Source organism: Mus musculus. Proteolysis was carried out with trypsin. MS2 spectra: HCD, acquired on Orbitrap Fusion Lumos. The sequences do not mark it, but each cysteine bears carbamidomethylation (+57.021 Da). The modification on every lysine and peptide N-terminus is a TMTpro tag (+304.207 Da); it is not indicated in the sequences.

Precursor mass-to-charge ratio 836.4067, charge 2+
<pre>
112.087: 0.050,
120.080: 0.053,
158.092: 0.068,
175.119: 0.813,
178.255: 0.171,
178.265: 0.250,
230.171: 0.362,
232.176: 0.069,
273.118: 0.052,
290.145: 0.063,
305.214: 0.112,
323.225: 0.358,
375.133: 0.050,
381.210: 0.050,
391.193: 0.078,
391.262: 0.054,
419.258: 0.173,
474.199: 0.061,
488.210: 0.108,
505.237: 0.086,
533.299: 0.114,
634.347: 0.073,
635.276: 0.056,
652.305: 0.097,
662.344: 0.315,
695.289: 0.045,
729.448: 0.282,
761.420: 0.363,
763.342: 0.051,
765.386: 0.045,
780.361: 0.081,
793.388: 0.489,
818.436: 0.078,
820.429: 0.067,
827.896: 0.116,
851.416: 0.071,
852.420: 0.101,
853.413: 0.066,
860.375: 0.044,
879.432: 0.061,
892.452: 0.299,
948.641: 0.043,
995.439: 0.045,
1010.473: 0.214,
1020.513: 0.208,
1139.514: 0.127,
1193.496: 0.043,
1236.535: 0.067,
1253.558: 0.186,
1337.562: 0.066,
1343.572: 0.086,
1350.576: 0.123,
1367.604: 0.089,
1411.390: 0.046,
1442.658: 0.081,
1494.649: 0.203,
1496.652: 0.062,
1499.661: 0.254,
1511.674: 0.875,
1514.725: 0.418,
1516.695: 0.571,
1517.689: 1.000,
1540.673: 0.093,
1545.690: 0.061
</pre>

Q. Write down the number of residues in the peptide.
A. 11 amino acid residues.

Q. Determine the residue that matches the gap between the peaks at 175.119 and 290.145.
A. Spacing 115.026 -> aspartate (D), residue mass 115.027.

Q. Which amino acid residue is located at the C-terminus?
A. R = arginine.

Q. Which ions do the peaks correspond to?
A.
175.12: y1
290.15: y2
391.19: y3
505.24: y4
652.31: y5
780.36: y6
879.43: y7
1010.47: y8
1139.51: y9
1253.56: y10
419.26: b1
533.30: b2
662.34: b3
793.39: b4
892.45: b5
1020.51: b6
158.09: y1-NH3
273.12: y2-NH3
488.21: y4-NH3
635.28: y5-NH3
763.34: y6-NH3
1236.54: y10-NH3
391.26: a1
634.35: a3
765.39: a4
827.90: precursor-NH3^2
375.13: internal-NEM
474.20: internal-NEMV
112.09: immonium R-NH3
120.08: immonium F
305.21: whole tag

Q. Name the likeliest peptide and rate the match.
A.
1. NNEMVQFNTDR | 99%